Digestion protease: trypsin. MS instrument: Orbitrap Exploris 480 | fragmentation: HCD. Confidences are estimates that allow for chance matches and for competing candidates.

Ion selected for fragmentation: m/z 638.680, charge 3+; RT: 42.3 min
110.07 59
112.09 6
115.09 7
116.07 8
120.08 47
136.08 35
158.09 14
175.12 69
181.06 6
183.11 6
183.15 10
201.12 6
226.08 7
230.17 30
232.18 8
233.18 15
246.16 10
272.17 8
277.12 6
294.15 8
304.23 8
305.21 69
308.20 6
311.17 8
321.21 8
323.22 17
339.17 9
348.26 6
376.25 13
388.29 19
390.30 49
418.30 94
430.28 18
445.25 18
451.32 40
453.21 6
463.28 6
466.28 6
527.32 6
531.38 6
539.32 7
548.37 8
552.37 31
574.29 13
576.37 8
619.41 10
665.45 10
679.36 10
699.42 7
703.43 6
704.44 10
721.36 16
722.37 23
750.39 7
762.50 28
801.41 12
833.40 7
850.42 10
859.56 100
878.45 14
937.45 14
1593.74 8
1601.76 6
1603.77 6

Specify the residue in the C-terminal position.
Residue: arginine (R).

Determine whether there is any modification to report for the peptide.
Yes, the peptide has a TMTpro tag on the N-terminus and a TMTpro tag on K6.

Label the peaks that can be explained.
ion	m/z
y1 +R	175.12
y3 +YD	453.21
b1 +(tmtpro)-A	376.25
b2 +Y	539.32
b4 +FD	801.41
y1-NH3	158.09
y8-H2O++	679.36
a1	348.26
imm(R-NH3)	112.09
imm(F)	120.08
imm(Y)	136.08
whole tag	305.21

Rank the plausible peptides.
(tmtpro)-AYFDVK(tmtpro)EYDR
Conf.: 0.98

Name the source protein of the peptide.
Cell division cycle protein 23 homolog (CDC23, Q9UJX2), residues 92 to 101.